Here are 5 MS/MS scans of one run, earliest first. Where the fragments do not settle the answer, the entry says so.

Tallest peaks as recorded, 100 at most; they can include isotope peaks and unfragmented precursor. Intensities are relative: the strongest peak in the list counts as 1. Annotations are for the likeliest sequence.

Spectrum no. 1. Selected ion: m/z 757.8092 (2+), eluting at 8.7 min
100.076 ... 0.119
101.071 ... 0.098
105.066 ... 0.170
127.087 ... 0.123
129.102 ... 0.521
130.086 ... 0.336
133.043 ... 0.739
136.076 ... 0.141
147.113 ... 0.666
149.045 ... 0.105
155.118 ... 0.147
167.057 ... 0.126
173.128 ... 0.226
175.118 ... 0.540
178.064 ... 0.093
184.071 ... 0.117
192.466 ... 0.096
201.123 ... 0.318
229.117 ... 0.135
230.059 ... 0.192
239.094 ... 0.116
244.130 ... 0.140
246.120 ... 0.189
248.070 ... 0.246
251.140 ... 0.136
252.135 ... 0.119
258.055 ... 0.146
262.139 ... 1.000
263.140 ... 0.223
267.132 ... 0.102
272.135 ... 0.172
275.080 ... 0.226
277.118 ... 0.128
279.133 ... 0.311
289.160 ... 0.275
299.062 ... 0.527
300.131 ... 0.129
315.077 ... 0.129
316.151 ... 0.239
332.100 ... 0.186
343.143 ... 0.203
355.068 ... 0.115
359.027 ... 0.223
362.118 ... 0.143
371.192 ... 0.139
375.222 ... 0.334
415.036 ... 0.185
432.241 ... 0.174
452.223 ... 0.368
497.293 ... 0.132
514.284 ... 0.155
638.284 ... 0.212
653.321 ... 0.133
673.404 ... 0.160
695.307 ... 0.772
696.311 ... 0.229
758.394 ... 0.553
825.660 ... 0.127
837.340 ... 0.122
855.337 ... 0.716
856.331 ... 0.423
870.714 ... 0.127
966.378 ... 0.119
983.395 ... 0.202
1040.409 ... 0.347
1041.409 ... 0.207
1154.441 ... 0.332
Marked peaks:
175.12	y1 +R
289.16	y2 +N
452.22	y3 +Y
638.28	y5 +GE
695.31	y6 +G
855.34	y7 +C[Carbamidomethyl]
983.40	y8 +Q
1040.41	y9 +G
201.12	b2 +LS
272.14	y2-NH3
343.14	b3-H2O
173.13	a2
275.08	int C[Carbamidomethyl]GG
300.13	int NGQ
332.10	int C[Carbamidomethyl]NG
101.07	imm(Q)
133.04	imm(C(cam))
136.08	imm(Y)
696.31	y6 isotope
1041.41	y9 isotope
Leading candidate: LSC[Carbamidomethyl]NGQC[Carbamidomethyl]GGEYNR
ID confidence: confident, 99%
Backbone bonds with an ion: 9 of 12 | Organism: Salmo salar | Peptide ends: one end was not made by the enzyme

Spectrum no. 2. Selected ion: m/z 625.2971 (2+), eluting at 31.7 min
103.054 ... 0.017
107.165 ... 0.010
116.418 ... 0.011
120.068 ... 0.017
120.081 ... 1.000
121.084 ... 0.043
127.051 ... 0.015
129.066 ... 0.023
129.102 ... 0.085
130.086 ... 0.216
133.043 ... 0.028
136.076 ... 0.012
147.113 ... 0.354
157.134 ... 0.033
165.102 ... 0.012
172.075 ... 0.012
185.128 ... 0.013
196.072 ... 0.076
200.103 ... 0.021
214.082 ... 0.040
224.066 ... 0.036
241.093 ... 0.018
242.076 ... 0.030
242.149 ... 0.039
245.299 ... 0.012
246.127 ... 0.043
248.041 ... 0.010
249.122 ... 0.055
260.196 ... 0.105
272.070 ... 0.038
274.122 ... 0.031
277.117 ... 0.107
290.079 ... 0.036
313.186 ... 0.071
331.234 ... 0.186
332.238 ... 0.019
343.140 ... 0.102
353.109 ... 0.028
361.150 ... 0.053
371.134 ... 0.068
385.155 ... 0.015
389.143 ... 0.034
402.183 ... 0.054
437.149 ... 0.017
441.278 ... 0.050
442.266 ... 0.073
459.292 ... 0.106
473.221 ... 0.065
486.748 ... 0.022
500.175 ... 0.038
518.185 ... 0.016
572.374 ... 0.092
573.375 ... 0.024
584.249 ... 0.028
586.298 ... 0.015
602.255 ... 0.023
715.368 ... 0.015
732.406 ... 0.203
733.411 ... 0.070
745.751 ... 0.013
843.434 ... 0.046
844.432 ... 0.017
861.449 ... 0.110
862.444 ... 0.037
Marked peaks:
147.11	y1 +K
260.20	y2 +I
331.23	y3 +A
459.29	y4 +Q
572.37	y5 +I
732.41	y6 +C[Carbamidomethyl]
861.45	y7 +E
242.08	b3 +D[Dehydrated]GS
389.14	b4 +F
518.19	b5 +E
129.10	y1-H2O
130.09	y1-NH3
441.28	y4-H2O
442.27	y4-NH3
843.43	y7-H2O
224.07	b3-H2O
371.13	b4-H2O
500.18	b5-H2O
127.05	a2
214.08	a3
361.15	a4
157.13	int AI-CO
185.13	int AI
200.10	int QA
242.15	int IQ
246.13	int C[Carbamidomethyl]I-CO
249.12	int FE-CO
272.07	int EC[Carbamidomethyl]-H2O
274.12	int C[Carbamidomethyl]I
277.12	int FE
290.08	int EC[Carbamidomethyl]
313.19	int IQA
402.18	int C[Carbamidomethyl]IQ
437.15	int FEC[Carbamidomethyl]
120.08	imm(F)
133.04	imm(C(cam))
121.08	imm(F) isotope
332.24	y3 isotope
573.38	y5 isotope
733.41	y6 isotope
844.43	y7-H2O isotope
Leading candidate: D[Dehydrated]GSFEC[Carbamidomethyl]IQAIK
ID confidence: tentative, 60%
Alternative assignments: DGS[Dehydrated]FEC[Carbamidomethyl]IQAIK, doubtful, 25%
The fragments leave the site open.

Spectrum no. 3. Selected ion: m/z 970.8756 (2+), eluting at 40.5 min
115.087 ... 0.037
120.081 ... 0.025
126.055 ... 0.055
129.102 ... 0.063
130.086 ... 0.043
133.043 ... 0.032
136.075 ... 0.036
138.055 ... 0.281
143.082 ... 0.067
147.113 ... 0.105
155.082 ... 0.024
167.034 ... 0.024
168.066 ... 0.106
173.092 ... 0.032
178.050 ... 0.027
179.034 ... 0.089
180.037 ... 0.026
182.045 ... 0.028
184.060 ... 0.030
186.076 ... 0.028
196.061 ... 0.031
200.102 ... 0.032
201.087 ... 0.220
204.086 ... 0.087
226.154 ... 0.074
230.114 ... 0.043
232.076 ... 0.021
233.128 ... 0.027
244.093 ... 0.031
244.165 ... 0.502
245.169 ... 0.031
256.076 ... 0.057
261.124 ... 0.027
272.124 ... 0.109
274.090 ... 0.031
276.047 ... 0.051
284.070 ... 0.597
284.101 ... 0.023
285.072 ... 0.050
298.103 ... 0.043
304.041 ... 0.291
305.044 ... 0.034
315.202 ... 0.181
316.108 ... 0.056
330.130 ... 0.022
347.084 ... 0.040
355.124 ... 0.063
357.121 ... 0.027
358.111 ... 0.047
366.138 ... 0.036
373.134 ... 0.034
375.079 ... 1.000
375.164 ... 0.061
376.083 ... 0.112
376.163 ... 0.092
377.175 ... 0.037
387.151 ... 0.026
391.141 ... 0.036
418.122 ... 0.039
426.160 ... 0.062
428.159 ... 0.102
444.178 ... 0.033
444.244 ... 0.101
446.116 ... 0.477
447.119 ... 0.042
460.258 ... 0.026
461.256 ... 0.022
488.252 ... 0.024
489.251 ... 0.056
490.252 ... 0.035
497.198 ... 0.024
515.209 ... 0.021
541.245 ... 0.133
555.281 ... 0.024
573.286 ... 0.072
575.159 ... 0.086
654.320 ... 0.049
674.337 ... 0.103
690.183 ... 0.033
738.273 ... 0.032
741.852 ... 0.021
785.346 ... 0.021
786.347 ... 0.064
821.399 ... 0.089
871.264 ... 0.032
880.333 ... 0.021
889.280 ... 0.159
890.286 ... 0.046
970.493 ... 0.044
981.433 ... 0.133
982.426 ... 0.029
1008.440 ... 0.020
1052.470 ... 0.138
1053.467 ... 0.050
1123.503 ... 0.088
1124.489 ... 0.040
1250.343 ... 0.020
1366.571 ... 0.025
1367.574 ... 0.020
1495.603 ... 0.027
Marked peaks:
147.11	y1 +K
244.17	y2 +P
315.20	y3 +A
444.24	y4 +E
573.29	y5 +E
674.34	y6 +T
821.40	y7 +F
981.43	y8 +C[Carbamidomethyl]
1052.47	y9 +A
1123.50	y10 +A
304.04	b2 +C[Pyro-carbamidomethyl]C[Carbamidomethyl]
375.08	b3 +A
446.12	b4 +A
575.16	b5 +E
690.18	b6 +D
889.28	b8 +QA
129.10	y1-H2O
130.09	y1-NH3
226.15	y2-H2O
555.28	y5-H2O
871.26	b8-H2O
276.05	a2
347.08	a3
418.12	a4
115.09	int AA-CO
143.08	int AA
173.09	int AE-CO
200.10	int QA
201.09	int AE
232.08	int C[Carbamidomethyl]A
244.09	int DQ
272.12	int AAE
330.13	int EEA
355.12	int EDQ-H2O
373.13	int EDQ
387.15	int AAED
120.08	imm(F)
133.04	imm(C(cam))
245.17	y2 isotope
305.04	b2 isotope
376.08	b3 isotope
447.12	b4 isotope
890.29	b8 isotope
1053.47	y9 isotope
Leading candidate: C[Pyro-carbamidomethyl]C[Carbamidomethyl]AAEDQAAC[Carbamidomethyl]FTEEAPK
ID confidence: fairly confident, 90%
Backbone bonds with an ion: 15 of 16

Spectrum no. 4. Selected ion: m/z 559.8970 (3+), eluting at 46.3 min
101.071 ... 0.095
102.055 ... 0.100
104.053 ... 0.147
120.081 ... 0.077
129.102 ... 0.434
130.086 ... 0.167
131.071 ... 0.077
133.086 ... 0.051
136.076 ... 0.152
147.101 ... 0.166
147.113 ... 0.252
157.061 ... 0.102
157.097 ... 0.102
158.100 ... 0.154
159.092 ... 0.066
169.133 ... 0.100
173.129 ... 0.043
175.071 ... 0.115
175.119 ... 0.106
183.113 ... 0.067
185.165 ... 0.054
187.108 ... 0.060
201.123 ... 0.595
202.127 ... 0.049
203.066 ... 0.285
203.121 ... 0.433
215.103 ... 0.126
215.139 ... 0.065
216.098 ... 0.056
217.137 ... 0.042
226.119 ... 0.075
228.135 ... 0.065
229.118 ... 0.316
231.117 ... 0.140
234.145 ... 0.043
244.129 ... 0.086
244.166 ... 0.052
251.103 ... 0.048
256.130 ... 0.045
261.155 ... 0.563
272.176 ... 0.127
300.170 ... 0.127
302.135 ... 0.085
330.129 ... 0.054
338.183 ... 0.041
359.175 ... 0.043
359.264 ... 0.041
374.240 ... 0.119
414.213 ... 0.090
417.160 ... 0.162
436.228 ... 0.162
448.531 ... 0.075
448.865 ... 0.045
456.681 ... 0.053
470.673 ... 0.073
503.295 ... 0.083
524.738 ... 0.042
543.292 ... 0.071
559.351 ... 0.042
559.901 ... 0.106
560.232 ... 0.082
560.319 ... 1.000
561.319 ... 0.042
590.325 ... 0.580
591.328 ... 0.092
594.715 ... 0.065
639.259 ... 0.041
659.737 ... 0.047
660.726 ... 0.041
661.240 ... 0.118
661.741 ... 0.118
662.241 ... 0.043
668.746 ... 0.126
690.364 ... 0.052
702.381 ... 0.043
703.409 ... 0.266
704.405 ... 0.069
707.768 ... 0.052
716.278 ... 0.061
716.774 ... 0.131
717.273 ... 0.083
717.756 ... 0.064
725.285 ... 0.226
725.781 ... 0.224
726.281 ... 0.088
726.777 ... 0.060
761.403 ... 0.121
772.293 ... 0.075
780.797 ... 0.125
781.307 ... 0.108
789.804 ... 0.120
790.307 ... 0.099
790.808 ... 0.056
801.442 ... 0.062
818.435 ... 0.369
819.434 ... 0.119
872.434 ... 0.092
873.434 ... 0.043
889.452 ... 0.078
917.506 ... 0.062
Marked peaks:
147.11	y1 +K
234.15	y2 +S
668.75	y12++
725.29	y13++ +L
789.80	y14++ +E
229.12	b2 +VE
129.10	y1-H2O
130.09	y1-NH3
231.12	y5-H2O++
594.72	y11-NH3++
659.74	y12-H2O++
716.28	y13-H2O++
716.77	y13-NH3++
780.80	y14-H2O++
201.12	a2
559.90	precursor+++
102.06	imm(E)
104.05	imm(M)
202.13	a2 isotope
560.23	precursor+++ isotope
717.27	y13-NH3++ isotope
725.78	y13++ isotope
726.28	y13++ 2nd isotope
726.78	y13++ 3rd isotope
790.31	y14++ isotope
790.81	y14++ 2nd isotope
Leading candidate: VELMENGEVC[Carbamidomethyl]SSASK, carrying a calcium ion in place of two protons (+37.947 Da) at an undetermined site
ID confidence: doubtful, 30%

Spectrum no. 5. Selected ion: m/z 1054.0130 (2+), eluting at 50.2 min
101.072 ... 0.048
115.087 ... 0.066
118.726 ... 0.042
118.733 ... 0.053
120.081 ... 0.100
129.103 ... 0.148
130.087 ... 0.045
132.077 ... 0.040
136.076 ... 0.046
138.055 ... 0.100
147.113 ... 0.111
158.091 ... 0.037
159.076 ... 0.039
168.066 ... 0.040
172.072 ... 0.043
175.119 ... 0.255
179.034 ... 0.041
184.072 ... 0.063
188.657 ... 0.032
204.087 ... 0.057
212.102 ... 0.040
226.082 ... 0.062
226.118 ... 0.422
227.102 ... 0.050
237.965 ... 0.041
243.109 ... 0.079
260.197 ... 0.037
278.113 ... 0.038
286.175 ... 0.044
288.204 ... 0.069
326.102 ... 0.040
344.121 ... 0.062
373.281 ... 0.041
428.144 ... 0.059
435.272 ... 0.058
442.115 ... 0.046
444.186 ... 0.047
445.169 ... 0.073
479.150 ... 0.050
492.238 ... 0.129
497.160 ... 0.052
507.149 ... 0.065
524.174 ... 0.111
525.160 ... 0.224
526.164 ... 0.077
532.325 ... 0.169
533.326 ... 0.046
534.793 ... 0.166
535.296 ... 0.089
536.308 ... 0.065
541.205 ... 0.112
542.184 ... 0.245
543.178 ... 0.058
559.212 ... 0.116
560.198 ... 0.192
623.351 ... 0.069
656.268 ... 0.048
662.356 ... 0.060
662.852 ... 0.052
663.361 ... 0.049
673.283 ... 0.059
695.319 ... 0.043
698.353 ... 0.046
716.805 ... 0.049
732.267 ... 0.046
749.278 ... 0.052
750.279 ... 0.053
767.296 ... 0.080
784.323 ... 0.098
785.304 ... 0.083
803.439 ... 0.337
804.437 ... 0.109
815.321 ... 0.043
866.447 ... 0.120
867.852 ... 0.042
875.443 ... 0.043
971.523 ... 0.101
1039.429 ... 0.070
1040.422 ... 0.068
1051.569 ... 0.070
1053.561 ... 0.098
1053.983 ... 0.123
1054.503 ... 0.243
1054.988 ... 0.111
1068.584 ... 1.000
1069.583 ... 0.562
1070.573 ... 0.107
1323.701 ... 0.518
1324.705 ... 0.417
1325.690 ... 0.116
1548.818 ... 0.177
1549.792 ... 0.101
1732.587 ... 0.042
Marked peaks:
175.12	y1 +R
288.20	y2 +L
435.27	y3 +F
532.33	y4 +P
803.44	y7 +PSS
971.52	y9 +PA
1068.58	y10 +P
534.79	y10++
1323.70	y13 +PGT
662.36	y13++
1548.82	y15 +PQ
445.17	b5
559.21	b6 +N
656.27	b7 +P
784.32	b8 +Q
158.09	y1-NH3
1051.57	y10-NH3
428.14	b5-NH3
541.21	b6-H2O
542.18	b6-NH3
767.30	b8-NH3
159.08	int GT
172.07	int GN
212.10	int NP
226.12	int PQ
344.12	int N[Deamidated]GGN
101.07	imm(Q)
120.08	imm(F)
533.33	y4 isotope
535.30	y10++ isotope
662.85	y13++ isotope
804.44	y7 isotope
1069.58	y10 isotope
1324.71	y13 isotope
Leading candidate: TN[Deamidated]GGNNPQPGTPPAPSSPFLR
ID confidence: fairly confident, 90%
Backbone bonds with an ion: 11 of 20 | Organism: Salmo salar

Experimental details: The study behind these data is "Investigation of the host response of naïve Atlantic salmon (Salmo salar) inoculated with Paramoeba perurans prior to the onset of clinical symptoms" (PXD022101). Taxon: Salmo salar. Naive Atlantic salmon were challenged with the amoeba Paramoeba perurans, the cause of amoebic gill disease, and gill and serum were sampled from unchallenged controls and at 2, 3, 4, 7, 9, 11 and 14 days post-inoculation (four fish per timepoint). Label-free proteomics compared each timepoint with naive controls to characterise the early host immune response. This deposit holds serum runs only. Sample conditions: material: blood serum. Digestion of the proteins employed trypsin. These are HCD spectra acquired on Q Exactive.